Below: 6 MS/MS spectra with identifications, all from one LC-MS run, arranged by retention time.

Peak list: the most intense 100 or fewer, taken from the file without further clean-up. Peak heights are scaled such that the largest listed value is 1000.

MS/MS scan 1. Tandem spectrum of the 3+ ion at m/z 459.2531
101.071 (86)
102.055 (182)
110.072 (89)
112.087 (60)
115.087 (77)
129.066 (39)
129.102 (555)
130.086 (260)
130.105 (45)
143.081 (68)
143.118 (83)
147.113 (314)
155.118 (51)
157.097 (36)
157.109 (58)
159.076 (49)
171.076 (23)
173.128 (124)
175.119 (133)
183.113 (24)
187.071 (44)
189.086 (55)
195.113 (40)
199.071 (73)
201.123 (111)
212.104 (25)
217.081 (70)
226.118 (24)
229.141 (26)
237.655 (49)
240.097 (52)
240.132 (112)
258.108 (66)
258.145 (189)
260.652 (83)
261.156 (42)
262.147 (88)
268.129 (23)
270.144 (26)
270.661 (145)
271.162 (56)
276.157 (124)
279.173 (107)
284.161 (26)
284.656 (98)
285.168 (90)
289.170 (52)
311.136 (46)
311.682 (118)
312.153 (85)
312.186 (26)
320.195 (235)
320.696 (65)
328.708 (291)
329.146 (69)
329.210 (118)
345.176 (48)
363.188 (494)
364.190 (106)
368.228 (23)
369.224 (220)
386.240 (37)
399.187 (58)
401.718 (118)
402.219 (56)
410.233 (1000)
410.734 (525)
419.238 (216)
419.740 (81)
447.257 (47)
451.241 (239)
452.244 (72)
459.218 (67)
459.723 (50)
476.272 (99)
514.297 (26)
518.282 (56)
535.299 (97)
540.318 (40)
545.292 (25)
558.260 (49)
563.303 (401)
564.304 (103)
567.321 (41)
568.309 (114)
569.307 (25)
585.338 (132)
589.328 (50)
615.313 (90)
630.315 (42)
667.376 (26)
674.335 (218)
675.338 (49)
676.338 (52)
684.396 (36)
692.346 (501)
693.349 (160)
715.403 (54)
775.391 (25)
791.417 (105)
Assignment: KKEQAVESISEK
Confidence: 0.99
Precursor error: +1.5 ppm
Explained intensity: 46%
Species: Mytilus edulis
Fragment assignments: 101.071 [imm Q], 102.055 [imm E], 129.102 [b2^2+], 130.086 [y1-NH3], 147.113 [y1], 173.128 [internal-SI-CO], 183.113 [internal-SI-H2O], 189.086 [internal-ES-CO], 199.071 [internal-ES-H2O], 201.123 [internal-SI], 217.081 [internal-ES], 240.097 [internal-EQ-H2O], 258.108 [internal-EQ], 258.145 [y2-H2O], 276.157 [y2], 284.656 [b5-NH3^2+], 311.136 [internal-EQA-H2O], 329.146 [internal-EQA], 345.176 [y3-H2O], 363.188 [y3], 364.190 [y3 13C], 368.228 [b3-H2O], 386.240 [b3], 476.272 [y4], 514.297 [b4], 545.292 [y5-H2O], 563.303 [y5], 564.304 [y5 13C], 567.321 [b5-H2O], 568.309 [b5-NH3], 569.307 [b5-NH3 13C], 585.338 [b5], 667.376 [b6-NH3], 674.335 [y6-H2O], 675.338 [y6-H2O 13C], 684.396 [b6], 692.346 [y6], 693.349 [y6 13C], 791.417 [y7]

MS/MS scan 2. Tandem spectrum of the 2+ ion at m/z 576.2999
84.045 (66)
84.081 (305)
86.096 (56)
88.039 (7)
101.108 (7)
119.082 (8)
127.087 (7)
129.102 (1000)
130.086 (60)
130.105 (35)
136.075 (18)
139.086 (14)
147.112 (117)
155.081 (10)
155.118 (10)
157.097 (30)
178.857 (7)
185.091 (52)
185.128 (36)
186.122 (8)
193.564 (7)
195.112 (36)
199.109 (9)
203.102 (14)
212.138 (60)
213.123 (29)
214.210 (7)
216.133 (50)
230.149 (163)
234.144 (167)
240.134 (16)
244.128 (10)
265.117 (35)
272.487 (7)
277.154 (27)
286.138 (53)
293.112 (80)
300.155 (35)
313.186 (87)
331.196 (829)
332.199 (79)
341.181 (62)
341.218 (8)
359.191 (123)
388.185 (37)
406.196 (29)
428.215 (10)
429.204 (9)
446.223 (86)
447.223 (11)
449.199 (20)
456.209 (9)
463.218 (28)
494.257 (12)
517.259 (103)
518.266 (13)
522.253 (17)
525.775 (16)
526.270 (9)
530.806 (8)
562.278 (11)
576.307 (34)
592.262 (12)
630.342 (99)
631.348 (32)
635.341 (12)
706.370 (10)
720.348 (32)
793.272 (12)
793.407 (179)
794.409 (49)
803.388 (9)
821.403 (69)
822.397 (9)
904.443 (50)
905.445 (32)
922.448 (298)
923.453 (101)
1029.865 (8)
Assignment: TKEYLADPSK
Confidence: 0.99
Precursor error: -1.5 ppm
Explained intensity: 92%
Fragment assignments: 84.045 [imm E-H2O], 84.081 [imm K-NH3], 86.096 [imm L/I], 88.039 [imm D], 101.108 [imm K], 129.102 [y1-H2O], 130.086 [y1-NH3], 130.105 [y1-H2O 13C], 136.075 [imm Y], 147.112 [y1], 157.097 [internal-PS-CO], 185.091 [internal-PS], 185.128 [internal-LA], 212.138 [b2-H2O], 213.123 [b2-NH3], 216.133 [y2-H2O], 230.149 [b2], 234.144 [y2], 265.117 [internal-EY-CO], 277.154 [internal-YL], 293.112 [internal-EY], 300.155 [internal-LAD], 313.186 [y3-H2O], 331.196 [y3], 332.199 [y3 13C], 341.181 [b3-H2O], 359.191 [b3], 388.185 [internal-EYL-H2O], 406.196 [internal-EYL], 428.215 [y4-H2O], 446.223 [y4], 447.223 [y4 13C], 463.218 [internal-YLAD], 494.257 [a4], 517.259 [y5], 518.266 [y5 13C], 522.253 [b4], 525.775 [y9^2+], 630.342 [y6], 631.348 [y6 13C], 635.341 [b5], 706.370 [b6], 793.407 [y7], 794.409 [y7 13C], 803.388 [b7-H2O], 821.403 [b7], 904.443 [y8-H2O], 905.445 [y8-H2O 13C], 922.448 [y8], 923.453 [y8 13C]

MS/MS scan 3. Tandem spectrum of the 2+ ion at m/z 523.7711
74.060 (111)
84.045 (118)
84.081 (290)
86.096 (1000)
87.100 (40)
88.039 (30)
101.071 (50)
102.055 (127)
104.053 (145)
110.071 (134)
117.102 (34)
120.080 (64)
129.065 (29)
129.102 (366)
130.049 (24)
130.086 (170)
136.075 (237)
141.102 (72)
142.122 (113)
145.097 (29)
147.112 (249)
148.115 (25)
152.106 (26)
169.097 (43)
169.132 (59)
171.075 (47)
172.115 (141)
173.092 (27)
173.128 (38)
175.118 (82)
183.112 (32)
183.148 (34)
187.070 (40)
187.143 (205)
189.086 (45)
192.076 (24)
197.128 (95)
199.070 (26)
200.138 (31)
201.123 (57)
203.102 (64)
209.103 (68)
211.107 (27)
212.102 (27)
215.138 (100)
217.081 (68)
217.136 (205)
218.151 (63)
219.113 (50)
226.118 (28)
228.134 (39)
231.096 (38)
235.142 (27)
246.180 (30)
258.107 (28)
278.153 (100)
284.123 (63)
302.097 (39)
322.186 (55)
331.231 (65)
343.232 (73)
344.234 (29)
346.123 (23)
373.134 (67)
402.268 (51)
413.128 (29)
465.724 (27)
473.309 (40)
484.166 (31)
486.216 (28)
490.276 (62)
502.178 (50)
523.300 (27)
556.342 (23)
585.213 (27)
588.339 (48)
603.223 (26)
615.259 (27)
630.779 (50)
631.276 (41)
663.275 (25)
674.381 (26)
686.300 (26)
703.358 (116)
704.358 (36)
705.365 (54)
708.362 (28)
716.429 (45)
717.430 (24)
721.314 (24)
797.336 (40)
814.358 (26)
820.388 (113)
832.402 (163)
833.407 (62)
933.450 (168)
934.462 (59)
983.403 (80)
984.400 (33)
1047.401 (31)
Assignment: ITEDDAALAK
Confidence: 0.99
Precursor error: -1.4 ppm
Explained intensity: 52%
Fragment assignments: 74.060 [imm T], 84.045 [imm E-H2O], 84.081 [imm K-NH3], 86.096 [imm L/I], 87.100 [imm L/I 13C], 88.039 [imm D], 102.055 [imm E], 129.102 [y1-H2O], 130.086 [y1-NH3], 147.112 [y1], 148.115 [y1 13C], 187.143 [a2], 197.128 [b2-H2O], 200.138 [y2-H2O], 201.123 [y2-NH3], 215.138 [b2], 218.151 [y2], 258.107 [internal-DAA], 302.097 [internal-DDA], 331.231 [y3], 346.123 [internal-TED], 373.134 [internal-DDAA], 402.268 [y4], 473.309 [y5], 588.339 [y6], 703.358 [y7], 704.358 [y7 13C], 832.402 [y8], 833.407 [y8 13C], 933.450 [y9]

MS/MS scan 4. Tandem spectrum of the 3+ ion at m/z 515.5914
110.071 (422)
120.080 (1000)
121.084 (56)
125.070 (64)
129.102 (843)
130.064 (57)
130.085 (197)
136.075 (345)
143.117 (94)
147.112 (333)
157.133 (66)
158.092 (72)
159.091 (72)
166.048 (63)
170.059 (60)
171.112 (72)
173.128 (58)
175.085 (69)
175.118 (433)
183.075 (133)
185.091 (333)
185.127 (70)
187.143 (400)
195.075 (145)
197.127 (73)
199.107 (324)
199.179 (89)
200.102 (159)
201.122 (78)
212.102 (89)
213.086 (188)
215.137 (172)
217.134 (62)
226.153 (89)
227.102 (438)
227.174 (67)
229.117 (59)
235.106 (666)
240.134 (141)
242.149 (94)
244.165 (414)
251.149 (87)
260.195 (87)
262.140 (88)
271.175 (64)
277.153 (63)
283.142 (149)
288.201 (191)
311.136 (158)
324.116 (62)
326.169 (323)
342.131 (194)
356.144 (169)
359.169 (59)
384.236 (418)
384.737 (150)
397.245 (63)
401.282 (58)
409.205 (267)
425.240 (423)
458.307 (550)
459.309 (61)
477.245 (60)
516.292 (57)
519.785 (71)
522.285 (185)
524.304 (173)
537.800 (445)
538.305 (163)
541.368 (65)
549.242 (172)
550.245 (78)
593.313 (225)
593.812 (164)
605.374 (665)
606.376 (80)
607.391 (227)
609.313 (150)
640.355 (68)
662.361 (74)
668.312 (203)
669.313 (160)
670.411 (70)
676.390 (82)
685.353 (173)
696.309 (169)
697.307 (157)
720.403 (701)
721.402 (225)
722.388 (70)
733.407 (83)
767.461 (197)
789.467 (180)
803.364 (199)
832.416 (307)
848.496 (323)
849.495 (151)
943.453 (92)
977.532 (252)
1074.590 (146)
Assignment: DPEEPEKDFGLLR
Confidence: 0.99
Precursor error: +0.3 ppm
Explained intensity: 37%
Species: Mytilus edulis
Fragment assignments: 120.080 [imm F], 121.084 [imm F 13C], 158.092 [y1-NH3], 175.118 [y1], 185.091 [a2], 195.075 [b2-H2O], 213.086 [b2], 271.175 [y2-NH3], 288.201 [y2], 324.116 [b3-H2O], 342.131 [b3], 356.144 [internal-PEE], 401.282 [y3], 458.307 [y4], 459.309 [y4 13C], 477.245 [y12^3+], 537.800 [y9^2+], 538.305 [y9^2+ 13C], 593.313 [y10-H2O^2+], 593.812 [y10-H2O^2+ 13C], 605.374 [y5], 606.376 [y5 13C], 720.403 [y6], 721.402 [y6 13C], 848.496 [y7], 849.495 [y7 13C], 977.532 [y8], 1074.590 [y9]

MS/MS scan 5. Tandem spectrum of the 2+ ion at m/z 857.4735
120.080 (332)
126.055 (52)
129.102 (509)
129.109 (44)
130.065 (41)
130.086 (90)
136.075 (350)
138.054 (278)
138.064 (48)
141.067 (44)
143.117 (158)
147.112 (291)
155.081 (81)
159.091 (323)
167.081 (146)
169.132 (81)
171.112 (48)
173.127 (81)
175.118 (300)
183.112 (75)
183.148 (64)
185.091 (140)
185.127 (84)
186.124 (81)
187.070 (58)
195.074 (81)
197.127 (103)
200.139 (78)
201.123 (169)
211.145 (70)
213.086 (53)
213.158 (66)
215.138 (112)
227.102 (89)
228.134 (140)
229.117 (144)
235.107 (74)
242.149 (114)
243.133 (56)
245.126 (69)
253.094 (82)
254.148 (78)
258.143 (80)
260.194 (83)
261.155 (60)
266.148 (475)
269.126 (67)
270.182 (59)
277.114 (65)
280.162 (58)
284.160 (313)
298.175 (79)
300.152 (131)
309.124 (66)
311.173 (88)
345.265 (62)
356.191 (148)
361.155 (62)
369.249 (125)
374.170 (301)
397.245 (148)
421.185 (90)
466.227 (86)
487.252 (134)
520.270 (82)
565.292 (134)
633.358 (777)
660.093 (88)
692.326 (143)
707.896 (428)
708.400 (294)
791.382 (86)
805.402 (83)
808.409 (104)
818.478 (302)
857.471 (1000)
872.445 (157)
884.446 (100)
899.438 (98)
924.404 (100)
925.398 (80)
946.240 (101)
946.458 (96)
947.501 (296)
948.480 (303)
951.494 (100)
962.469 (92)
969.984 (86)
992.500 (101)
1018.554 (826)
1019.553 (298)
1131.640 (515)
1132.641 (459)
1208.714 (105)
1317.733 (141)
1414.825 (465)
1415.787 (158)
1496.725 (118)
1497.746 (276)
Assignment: ADIPSVIAEGKPFEIK
Confidence: 0.99
Precursor error: -1.4 ppm
Explained intensity: 51%
Fragment assignments: 120.080 [imm F], 129.102 [y1-H2O], 130.086 [y1-NH3], 147.112 [y1], 187.070 [b2], 260.194 [y2], 266.148 [internal-PSV-H2O], 280.162 [internal-IPS-H2O], 284.160 [internal-PSV], 298.175 [internal-IPS], 300.152 [b3], 374.170 [internal-PFE], 397.245 [internal-IPSV], 466.227 [b5-H2O], 487.252 [internal-PFEI], 565.292 [b6-H2O], 633.358 [y5], 707.896 [y13^2+], 708.400 [y13^2+ 13C], 818.478 [y7], 857.471 [precursor^2+], 947.501 [y8], 1018.554 [y9], 1019.553 [y9 13C], 1131.640 [y10], 1132.641 [y10 13C], 1317.733 [y12]

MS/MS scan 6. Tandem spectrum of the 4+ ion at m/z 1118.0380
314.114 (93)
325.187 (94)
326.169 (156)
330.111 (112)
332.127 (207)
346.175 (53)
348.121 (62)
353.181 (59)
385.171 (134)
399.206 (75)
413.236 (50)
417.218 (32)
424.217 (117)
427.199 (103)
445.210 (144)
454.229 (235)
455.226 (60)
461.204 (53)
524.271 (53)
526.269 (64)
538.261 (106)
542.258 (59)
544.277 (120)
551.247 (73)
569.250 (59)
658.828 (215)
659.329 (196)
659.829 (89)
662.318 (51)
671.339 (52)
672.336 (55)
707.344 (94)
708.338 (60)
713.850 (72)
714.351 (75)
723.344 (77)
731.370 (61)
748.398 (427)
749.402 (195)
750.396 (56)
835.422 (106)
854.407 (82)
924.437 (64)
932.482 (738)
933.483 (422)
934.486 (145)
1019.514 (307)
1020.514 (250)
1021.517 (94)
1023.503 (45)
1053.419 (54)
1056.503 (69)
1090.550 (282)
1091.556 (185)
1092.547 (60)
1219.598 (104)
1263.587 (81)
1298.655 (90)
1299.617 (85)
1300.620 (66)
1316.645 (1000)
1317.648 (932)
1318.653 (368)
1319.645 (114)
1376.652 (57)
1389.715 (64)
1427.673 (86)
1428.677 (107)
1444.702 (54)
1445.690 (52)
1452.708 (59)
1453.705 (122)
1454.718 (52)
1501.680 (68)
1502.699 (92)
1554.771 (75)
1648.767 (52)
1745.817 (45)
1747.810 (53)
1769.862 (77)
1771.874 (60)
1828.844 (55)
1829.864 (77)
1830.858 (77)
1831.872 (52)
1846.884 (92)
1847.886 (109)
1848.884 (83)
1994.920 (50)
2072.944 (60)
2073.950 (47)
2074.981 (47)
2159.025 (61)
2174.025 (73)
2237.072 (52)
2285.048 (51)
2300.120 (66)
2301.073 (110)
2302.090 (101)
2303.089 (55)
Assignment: EMALVYFPSPEIDIDRPAM(+15.99)YPFTPEVQPEASPSPLNYGGK
Confidence: 0.90
Precursor error: -1.2 ppm
Explained intensity: 72%
Species: Mytilus edulis
Fragment assignments: 314.114 [b3-H2O], 325.187 [internal-VQP], 326.169 [internal-PEV], 332.127 [b3], 346.175 [internal-PFT], 385.171 [internal-PEAS], 417.218 [a4], 424.217 [y4], 427.199 [b4-H2O], 445.210 [b4], 454.229 [internal-PEVQ], 524.271 [internal-PSPEI], 526.269 [b5-H2O], 538.261 [y5], 544.277 [b5], 658.828 [y13^2+], 659.329 [y13^2+ 13C], 659.829 [y13^2+ 13C2], 671.339 [internal-PFTPEV], 672.336 [internal-PSPLNY], 707.344 [b6], 713.850 [y14-H2O^2+], 714.351 [y14-NH3^2+], 731.370 [y7-NH3], 748.398 [y7], 749.402 [y7 13C], 835.422 [y8], 854.407 [b7], 932.482 [y9], 933.483 [y9 13C], 934.486 [y9 13C2], 1019.514 [y10], 1020.514 [y10 13C], 1021.517 [y10 13C2], 1090.550 [y11], 1091.556 [y11 13C], 1219.598 [y12], 1299.617 [y13-NH3], 1300.620 [y13-NH3 13C], 1316.645 [y13], 1317.648 [y13 13C], 1318.653 [y13 13C2], 1319.645 [y13 13C3], 1427.673 [y14-NH3], 1428.677 [y14-NH3 13C], 1444.702 [y14], 1769.862 [y17], 2174.025 [b19-H2O]

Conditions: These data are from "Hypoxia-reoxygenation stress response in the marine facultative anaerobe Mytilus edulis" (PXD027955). The sample originates from Mytilus edulis. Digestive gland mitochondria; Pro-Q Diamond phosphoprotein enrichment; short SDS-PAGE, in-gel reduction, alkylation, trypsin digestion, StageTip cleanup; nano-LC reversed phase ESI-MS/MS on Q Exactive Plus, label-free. Sample conditions: material: digestive gland mitochondria; extract: phosphoprotein enrichment; treatment: normoxic control. Protease: trypsin.